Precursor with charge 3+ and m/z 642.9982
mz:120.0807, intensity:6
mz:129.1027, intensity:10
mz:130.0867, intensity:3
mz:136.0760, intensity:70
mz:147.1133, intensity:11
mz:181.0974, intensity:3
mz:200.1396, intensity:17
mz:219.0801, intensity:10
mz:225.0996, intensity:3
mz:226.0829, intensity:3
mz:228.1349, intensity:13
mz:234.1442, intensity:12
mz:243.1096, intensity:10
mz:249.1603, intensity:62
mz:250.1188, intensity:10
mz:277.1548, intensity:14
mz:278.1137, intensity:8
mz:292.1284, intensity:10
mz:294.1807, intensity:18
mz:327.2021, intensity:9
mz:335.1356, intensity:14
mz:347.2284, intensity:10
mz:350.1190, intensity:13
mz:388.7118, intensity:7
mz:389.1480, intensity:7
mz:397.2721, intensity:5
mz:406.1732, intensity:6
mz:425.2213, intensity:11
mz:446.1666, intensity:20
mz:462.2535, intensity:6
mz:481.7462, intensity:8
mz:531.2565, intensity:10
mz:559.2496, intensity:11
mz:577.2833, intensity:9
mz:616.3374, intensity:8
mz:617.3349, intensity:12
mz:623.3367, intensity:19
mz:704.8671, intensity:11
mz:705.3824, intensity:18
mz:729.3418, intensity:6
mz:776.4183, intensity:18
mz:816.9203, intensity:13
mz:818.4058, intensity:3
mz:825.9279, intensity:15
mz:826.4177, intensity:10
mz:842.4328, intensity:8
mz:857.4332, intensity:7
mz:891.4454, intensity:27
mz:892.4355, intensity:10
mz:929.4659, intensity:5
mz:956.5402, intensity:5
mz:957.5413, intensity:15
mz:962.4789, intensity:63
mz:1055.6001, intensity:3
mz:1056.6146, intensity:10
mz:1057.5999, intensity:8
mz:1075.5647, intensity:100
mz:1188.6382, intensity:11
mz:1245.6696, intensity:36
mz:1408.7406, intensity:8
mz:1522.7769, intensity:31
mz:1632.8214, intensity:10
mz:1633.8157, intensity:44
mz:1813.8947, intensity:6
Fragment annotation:
y1-H2O	129.1027
y1-NH3	130.0867
imm Y	136.0760
y1	147.1133
int(AK)	200.1396
y2	234.1442
int(QN)	243.1096
a2	249.1603
int(NY-CO)	250.1188
b2	277.1548
int(NY)	278.1137
int(YQ)	292.1284
int(NYG)	335.1356
y3	347.2284
y7++	388.7118
int(YQN)	406.1732
y4	462.2535
y9++	481.7462
y5	577.2833
y12++	623.3367
y13++	704.8671
y6	705.3824
y7	776.4183
y15-H2O++	816.9203
y15++	825.9279
y8	891.4454
y9	962.4789
y10	1075.5647
y11	1188.6382
y12	1245.6696
y13	1408.7406
y14	1522.7769
y15-H2O	1632.8214
y15-NH3	1633.8157
y16	1813.8947
Plausible peptides:
#1 LYQNYGILADAKDDISK, 99%
PTMs: none
Elemental formula: C86H135N21O29
Monoisotopic mass: 1925.9735 Da
Precursor mass error: -0.4 ppm
Intensity explained: 74%
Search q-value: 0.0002
Residues the ladder does not order: none

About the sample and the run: Species listed for the study: Spodoptera frugiperda and Trichoplusia ni. Conditions of this sample: strain: High Five; material: cells; extract: tryptic peptides, high pH reversed-phase prefractionated; method: MaxQuant Andromeda peak list, HCD FTMS. Cleaved with trypsin. Where isotope peaks gave a fragment's charge, it was converted to its singly charged m/z.